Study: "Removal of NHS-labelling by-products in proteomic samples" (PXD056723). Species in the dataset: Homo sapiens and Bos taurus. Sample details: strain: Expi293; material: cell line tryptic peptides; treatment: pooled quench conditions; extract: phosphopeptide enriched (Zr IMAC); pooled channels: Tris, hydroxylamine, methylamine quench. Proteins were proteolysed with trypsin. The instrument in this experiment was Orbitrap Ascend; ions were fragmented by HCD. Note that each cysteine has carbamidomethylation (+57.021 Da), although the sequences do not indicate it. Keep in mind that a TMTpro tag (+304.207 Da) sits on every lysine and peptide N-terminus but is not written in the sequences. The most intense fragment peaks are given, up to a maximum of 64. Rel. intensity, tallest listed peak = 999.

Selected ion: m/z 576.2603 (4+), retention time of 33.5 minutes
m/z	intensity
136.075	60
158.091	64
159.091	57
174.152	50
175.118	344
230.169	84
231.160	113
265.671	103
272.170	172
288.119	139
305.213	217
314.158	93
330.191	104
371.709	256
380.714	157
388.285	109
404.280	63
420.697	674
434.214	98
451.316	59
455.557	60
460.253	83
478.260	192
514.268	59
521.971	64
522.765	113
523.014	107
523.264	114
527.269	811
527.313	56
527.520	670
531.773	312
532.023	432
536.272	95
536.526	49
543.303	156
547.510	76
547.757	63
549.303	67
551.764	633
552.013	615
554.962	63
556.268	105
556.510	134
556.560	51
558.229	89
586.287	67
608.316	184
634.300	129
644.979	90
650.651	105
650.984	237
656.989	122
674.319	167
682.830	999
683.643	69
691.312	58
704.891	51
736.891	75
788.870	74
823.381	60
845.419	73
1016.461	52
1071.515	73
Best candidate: RS(+79.97)ET(+79.97)PPHWRQEMQR 99%
Mods: phosphorylation on S2 and phosphorylation on T4; Molecular formula: C85[13C]7H147N29[15N]2O32P2S; Theoretical neutral mass: 2301.0200 Da; Matched intensity: 42%; Backbone bonds with an ion: 6 of 13; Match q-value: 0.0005
Interpreted peaks: 158.091 y1-NH3, 159.091 imm W, 175.118 y1, 231.160 b1++, 265.671 b2-H3PO4++, 305.213 tag ion, 330.191 b3-H3PO4++, 420.697 b4-H3PO4++, 434.214 y3, 455.557 y10+++, 551.764 p-H3PO4++++, 552.013 p-H3PO4++++ iso1, 558.229 b6-NH3++, 634.300 y9++, 674.319 y10-NH3++, 682.830 y10++, 691.312 y5, 788.870 y12-H3PO4++, 1016.461 y7-NH3